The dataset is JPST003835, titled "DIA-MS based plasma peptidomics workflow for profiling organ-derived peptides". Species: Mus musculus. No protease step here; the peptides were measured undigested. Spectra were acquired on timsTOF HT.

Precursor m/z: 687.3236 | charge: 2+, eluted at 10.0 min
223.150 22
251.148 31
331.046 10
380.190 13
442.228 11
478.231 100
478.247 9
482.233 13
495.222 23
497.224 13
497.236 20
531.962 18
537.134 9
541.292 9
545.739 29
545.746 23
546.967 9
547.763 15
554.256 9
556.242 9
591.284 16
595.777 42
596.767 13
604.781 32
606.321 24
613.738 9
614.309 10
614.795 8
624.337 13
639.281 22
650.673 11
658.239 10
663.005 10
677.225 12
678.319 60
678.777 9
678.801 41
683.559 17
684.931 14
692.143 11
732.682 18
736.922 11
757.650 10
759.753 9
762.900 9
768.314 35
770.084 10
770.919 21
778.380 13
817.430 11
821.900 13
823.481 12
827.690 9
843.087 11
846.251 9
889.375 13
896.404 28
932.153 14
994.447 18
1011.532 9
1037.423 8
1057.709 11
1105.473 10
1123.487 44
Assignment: HIEDSGEKPNTF
Conf.: 99%
Formula: C59H88N16O22
Theoretical neutral mass: 1372.6259 Da
Mass error: +4.9 ppm
Matched intensity: 51%
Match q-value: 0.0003
Observed mass: 1372.633 Da
Peak identities: 478.231 [y4], 678.319 [precursor-H2O^2+], 1123.487 [y10], 595.777 [b11-H2O^2+], 678.801 [precursor-NH3^2+], 768.314 [b7], 604.781 [b11^2+], 251.148 [b2], 896.404 [b8], 606.321 [y5], 545.746 [b10-NH3^2+], 495.222 [b4], 639.281 [b6], 497.236 [b9^2+], 994.447 [y9], 380.190 [b3], 1105.473 [y10-H2O], 554.256 [b10^2+]